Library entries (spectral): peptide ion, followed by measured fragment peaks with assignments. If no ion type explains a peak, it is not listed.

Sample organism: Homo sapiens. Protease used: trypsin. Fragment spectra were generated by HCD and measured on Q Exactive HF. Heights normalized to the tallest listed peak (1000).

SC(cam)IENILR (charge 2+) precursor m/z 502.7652
175.119; 356 y1
220.076; 133 a2
248.070; 580 b2
271.178; 75 y2-17
288.202; 296 y2
515.330; 270 y4
644.372; 742 y5
757.457; 1000 y6
Certainty: 99%